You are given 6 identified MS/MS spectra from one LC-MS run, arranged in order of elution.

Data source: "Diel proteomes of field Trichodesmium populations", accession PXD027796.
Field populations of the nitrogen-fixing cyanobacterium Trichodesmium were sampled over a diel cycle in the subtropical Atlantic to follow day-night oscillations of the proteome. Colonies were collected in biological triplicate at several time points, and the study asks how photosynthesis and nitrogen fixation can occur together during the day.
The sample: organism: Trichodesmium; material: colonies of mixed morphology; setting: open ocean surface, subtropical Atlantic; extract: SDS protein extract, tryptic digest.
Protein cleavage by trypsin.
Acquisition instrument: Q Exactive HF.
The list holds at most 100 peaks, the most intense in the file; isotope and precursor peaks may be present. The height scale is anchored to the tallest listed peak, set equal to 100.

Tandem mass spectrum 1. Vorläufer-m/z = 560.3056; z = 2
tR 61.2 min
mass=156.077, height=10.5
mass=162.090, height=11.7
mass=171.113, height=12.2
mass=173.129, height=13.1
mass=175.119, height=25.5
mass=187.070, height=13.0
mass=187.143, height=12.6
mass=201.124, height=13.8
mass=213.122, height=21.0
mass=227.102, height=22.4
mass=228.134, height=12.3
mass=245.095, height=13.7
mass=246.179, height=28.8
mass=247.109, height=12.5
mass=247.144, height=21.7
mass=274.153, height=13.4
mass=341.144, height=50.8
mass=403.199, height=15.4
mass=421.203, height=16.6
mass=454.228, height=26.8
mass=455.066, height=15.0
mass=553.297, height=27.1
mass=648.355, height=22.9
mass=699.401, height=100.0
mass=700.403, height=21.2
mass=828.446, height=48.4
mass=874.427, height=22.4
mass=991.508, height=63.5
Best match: KYEPENLVK
Posterior probability: 95%
Observed mass: 1118.597 Da
Stretches of unproven order: P4-L7, V8-K9
Labelled peaks: 227.102: internal EP, 228.134: internal NL, 246.179: y(2), 274.153: b(2)-H2O, 341.144: internal PEN, 403.199: b(3)-H2O, 421.203: b(3), 454.228: internal PENL, 553.297: internal PENLV, 699.401: y(6), 700.403: y(6) iso1, 828.446: y(7), 874.427: b(7), 991.508: y(8)

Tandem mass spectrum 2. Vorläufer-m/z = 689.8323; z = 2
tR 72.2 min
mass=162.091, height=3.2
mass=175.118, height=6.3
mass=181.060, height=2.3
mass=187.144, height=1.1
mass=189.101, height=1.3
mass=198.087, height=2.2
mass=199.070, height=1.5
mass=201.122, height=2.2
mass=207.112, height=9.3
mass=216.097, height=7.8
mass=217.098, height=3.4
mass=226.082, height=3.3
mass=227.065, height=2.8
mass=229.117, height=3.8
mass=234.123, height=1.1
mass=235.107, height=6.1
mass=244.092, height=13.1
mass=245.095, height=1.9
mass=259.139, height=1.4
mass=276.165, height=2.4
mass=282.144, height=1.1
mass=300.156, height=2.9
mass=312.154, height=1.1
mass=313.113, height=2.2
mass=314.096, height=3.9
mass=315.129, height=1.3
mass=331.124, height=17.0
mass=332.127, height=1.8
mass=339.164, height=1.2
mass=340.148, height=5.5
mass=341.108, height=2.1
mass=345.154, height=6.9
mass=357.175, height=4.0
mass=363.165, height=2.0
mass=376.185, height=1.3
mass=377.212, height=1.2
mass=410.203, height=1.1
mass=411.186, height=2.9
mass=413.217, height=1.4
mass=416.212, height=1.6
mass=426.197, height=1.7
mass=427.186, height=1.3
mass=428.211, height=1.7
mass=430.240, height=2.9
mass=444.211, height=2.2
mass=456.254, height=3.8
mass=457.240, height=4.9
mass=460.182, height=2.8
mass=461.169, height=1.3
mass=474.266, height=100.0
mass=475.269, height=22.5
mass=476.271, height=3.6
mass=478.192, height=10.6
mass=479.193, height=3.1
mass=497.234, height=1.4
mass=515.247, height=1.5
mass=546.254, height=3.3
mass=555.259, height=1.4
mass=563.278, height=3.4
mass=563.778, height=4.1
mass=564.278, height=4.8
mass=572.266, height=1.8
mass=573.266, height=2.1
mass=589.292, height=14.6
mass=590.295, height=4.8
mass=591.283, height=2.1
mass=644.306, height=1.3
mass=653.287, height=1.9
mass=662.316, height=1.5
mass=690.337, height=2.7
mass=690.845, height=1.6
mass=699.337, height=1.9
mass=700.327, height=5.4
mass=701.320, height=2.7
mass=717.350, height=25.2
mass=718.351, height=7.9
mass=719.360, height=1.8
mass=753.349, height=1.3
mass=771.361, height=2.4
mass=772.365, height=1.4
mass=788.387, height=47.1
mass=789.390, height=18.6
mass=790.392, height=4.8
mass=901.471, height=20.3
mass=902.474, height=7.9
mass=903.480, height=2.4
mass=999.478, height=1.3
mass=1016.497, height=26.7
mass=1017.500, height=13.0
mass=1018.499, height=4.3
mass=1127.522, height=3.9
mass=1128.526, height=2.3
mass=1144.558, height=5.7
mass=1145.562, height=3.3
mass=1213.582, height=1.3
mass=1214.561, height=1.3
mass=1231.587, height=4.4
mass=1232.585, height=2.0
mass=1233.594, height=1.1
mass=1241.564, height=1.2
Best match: FSQDLAQDPTTR
Posterior probability: 99%
Observed mass: 1377.650 Da
Stretches of unproven order: none
Labelled peaks: 175.118: y(1), 198.087: internal SQ-H2O, 201.122: internal DL-CO, 207.112: a(2), 216.097: internal SQ, 217.098: b(2)-H2O, 229.117: internal DL, 235.107: b(2), 244.092: internal QD, 245.095: internal QD iso1, 259.139: y(2)-NH3, 276.165: y(2), 300.156: internal DLA, 313.113: internal SQD-H2O, 315.129: internal AQD, 331.124: internal SQD, 332.127: internal SQD iso1, 345.154: b(3)-H2O, 357.175: internal QDL, 363.165: b(3), 377.212: y(3), 428.211: internal QDLA, 444.211: internal SQDL, 456.254: y(4)-H2O, 457.240: y(4)-NH3, 460.182: b(4)-H2O, 461.169: b(4)-NH3, 474.266: y(4), 475.269: y(4) iso1, 476.271: y(4) iso2, 478.192: b(4), 479.193: b(4) iso1, 563.778: y(10)-H2O^2, 564.278: y(10)-H2O^2 iso1, 572.266: y(5)-NH3, 573.266: b(5)-H2O, 589.292: y(5), 590.295: y(5) iso1, 644.306: b(6)-H2O, 662.316: b(6), 699.337: y(6)-H2O, 700.327: y(6)-NH3, 717.350: y(6), 718.351: y(6) iso1, 719.360: y(6) iso2, 771.361: y(7)-NH3, 772.365: y(7)-NH3 iso1, 788.387: y(7), 789.390: y(7) iso1, 790.392: y(7) iso2, 901.471: y(8), 902.474: y(8) iso1, 903.480: y(8) iso2, 999.478: y(9)-NH3, 1016.497: y(9), 1017.500: y(9) iso1, 1018.499: y(9) iso2, 1127.522: y(10)-NH3, 1128.526: y(10)-NH3 iso1, 1144.558: y(10), 1145.562: y(10) iso1, 1213.582: y(11)-H2O, 1214.561: y(11)-NH3, 1231.587: y(11), 1232.585: y(11) iso1, 1233.594: y(11) iso2

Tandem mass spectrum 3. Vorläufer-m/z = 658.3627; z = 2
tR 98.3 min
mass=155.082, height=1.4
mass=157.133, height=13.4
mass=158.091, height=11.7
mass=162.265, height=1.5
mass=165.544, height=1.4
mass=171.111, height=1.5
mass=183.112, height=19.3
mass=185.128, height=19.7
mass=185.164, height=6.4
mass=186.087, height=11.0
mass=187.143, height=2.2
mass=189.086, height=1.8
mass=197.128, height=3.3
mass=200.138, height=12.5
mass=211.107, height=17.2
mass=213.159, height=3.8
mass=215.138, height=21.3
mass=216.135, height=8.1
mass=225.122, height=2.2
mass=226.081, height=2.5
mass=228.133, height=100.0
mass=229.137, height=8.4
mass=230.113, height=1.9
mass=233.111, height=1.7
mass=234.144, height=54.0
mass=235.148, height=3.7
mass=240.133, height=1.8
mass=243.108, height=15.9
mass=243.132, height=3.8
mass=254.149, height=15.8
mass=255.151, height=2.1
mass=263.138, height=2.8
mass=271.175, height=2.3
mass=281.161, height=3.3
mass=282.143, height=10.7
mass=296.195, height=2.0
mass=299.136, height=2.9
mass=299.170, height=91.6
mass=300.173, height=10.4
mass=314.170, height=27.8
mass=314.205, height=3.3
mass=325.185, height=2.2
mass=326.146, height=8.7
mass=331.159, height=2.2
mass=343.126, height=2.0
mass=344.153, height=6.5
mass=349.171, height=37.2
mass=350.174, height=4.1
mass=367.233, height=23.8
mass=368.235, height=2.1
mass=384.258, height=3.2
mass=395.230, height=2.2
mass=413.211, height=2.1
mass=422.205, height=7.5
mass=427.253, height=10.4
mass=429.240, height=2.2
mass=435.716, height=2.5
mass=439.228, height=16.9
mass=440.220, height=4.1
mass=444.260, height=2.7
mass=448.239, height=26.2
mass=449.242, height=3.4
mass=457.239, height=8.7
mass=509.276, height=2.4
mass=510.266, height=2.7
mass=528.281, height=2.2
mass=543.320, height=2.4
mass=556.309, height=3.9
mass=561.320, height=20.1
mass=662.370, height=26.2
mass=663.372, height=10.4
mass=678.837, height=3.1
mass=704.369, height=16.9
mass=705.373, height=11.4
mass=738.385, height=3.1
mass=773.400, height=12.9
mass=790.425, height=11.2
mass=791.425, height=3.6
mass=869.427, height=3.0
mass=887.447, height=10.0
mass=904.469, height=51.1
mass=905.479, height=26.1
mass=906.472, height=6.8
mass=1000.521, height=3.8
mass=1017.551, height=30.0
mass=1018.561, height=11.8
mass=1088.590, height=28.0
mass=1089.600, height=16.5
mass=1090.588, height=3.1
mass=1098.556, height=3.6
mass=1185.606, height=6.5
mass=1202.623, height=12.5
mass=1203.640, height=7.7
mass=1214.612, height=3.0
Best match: INALNQTLVDSK
Posterior probability: 99%
Observed mass: 1314.711 Da
Stretches of unproven order: S11-K12
Labelled peaks: 157.133: internal AL-CO, 158.091: internal NA-CO, 185.128: internal AL, 185.164: internal LV-CO, 186.087: internal NA, 187.143: internal TL-CO, 197.128: internal TL-H2O, 200.138: a(2), 211.107: b(2)-NH3, 213.159: internal LV, 215.138: internal TL, 216.135: y(2)-H2O, 228.133: b(2), 229.137: b(2) iso1, 230.113: internal QT, 234.144: y(2), 235.148: y(2) iso1, 243.108: internal NQ, 271.175: a(3), 281.161: b(3)-H2O, 282.143: b(3)-NH3, 296.195: internal TLV-H2O, 299.170: b(3), 300.173: b(3) iso1, 314.205: internal TLV, 326.146: internal NQT-H2O, 331.159: y(3)-H2O, 344.153: internal NQT, 349.171: y(3), 350.174: y(3) iso1, 395.230: b(4)-NH3, 413.211: internal NALN, 448.239: y(4), 449.242: y(4) iso1, 457.239: internal LNQT, 509.276: y(9)^2, 561.320: y(5), 662.370: y(6), 663.372: y(6) iso1, 773.400: y(7)-NH3, 790.425: y(7), 791.425: y(7) iso1, 887.447: y(8)-NH3, 904.469: y(8), 905.479: y(8) iso1, 1000.521: y(9)-NH3, 1017.551: y(9), 1018.561: y(9) iso1, 1088.590: y(10), 1089.600: y(10) iso1, 1185.606: y(11)-NH3, 1202.623: y(11)

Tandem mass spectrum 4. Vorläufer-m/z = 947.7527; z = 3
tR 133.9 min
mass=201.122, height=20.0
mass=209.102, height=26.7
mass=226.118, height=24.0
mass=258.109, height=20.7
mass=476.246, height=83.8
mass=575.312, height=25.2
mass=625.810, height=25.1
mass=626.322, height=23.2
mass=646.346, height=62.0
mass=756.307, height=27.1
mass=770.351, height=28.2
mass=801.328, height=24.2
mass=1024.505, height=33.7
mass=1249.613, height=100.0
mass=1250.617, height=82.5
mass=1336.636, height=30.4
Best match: AHENWYNDAGEAFSPQTNYAVGGNTK
Posterior probability: 90%
Observed mass: 2840.236 Da
Stretches of unproven order: A1-H2, E3-Y6, N7-F13, P15-Q16, T17-Y19, G22-K26
Labelled peaks: 209.102: b(2), 226.118: internal PQ, 258.109: internal AGE, 476.246: y(5), 575.312: y(6), 646.346: y(7), 801.328: b(6), 1024.505: y(10), 1249.613: y(12), 1250.617: y(12) iso1, 1336.636: y(13)

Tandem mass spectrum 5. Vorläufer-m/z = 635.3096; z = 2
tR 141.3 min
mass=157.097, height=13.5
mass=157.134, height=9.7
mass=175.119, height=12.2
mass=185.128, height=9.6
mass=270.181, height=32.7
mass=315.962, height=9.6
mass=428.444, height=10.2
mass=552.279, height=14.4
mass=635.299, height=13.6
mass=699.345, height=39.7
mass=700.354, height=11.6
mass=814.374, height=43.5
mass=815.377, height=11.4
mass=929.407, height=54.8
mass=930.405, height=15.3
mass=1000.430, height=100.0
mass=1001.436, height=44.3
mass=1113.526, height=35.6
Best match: GVIADDFTFER
Posterior probability: 99%
Observed mass: 1268.605 Da
Stretches of unproven order: G1-V2, T8-E10
Labelled peaks: 157.097: b(2), 157.134: internal IA-CO, 175.119: y(1), 185.128: internal IA, 270.181: b(3), 552.279: y(4), 699.345: y(5), 700.354: y(5) iso1, 814.374: y(6), 815.377: y(6) iso1, 929.407: y(7), 930.405: y(7) iso1, 1000.430: y(8), 1001.436: y(8) iso1, 1113.526: y(9)

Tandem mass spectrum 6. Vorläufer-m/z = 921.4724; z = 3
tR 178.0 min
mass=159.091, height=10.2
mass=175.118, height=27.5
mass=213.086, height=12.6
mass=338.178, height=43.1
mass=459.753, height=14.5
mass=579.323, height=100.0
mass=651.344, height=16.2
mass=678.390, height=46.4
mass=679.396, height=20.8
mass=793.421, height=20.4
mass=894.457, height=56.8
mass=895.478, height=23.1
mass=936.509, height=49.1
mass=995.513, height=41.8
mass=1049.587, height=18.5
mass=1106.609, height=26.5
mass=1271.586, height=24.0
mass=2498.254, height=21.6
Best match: LPGAPNTITALGLNSAEM(ox)TTDVGAIYR
Posterior probability: 90%
Observed mass: 2761.395 Da
Stretches of unproven order: L1-T7, I8-A10, L13-A16, E17-M18, G23-I25
Labelled peaks: 175.118: y(1), 338.178: y(2), 579.323: y(5), 651.344: b(7), 678.390: y(6), 679.396: y(6) iso1, 793.421: y(7), 894.457: y(8), 936.509: b(10), 995.513: y(9), 1049.587: b(11), 1106.609: b(12), 1271.586: y(11)